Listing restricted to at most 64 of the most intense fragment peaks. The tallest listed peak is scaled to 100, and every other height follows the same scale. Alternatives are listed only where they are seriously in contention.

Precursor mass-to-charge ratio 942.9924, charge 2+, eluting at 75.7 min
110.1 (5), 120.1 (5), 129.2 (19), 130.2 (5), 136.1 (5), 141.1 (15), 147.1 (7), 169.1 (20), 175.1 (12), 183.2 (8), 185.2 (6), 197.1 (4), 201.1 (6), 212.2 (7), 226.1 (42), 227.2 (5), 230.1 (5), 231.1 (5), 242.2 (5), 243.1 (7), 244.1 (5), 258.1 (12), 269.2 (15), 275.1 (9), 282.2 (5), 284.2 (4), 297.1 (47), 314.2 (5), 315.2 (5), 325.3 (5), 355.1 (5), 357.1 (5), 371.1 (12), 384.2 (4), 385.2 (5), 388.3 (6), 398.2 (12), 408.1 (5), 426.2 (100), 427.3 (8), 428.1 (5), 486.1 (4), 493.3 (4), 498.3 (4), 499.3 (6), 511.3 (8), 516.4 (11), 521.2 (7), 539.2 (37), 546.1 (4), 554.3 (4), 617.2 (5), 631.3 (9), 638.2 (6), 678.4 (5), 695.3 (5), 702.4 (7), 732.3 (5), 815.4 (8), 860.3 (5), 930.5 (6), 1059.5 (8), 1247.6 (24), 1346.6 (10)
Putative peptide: [Delta:H(2)C(2)]-AAGAELVGMEDLADQIKK
Confidence: 0.90
Modifications: an acetaldehyde adduct on the N-terminus; Calculated mass: 1883.9663 Da; Backbone bonds with an ion: 16 of 17; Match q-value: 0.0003; Residues whose order the peaks leave open: A1-A2
What each peak is:
147.1 y(1)+
275.1 y(2)+
388.3 y(3)+
516.4 y(4)+
631.3 y(5)+
702.4 y(6)+
815.4 y(7)+
930.5 y(8)+
1059.5 y(9)+
1247.6 y(11)+
1346.6 y(12)+
169.1 b(2)+
226.1 b(3)+
297.1 b(4)+
426.2 b(5)+
539.2 b(6)+
638.2 b(7)+
695.3 b(8)+
129.2 y(1)-H2O+
258.1 y(2)-NH3+
371.1 y(3)-NH3+
498.3 y(4)-H2O+
499.3 y(4)-NH3+
408.1 b(5)-H2O+
521.2 b(6)-H2O+
141.1 a(2)+
269.2 a(4)+
398.2 a(5)+
511.3 a(6)+
427.3 b(5)+ M+1

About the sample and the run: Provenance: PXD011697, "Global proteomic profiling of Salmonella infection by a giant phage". Sample origin: Salmonella phage SPN3US. The enzyme used for digestion was trypsin. For these measurements the instrument was Orbitrap Fusion Lumos. The fragment scans are low resolution (about ±0.5 m/z).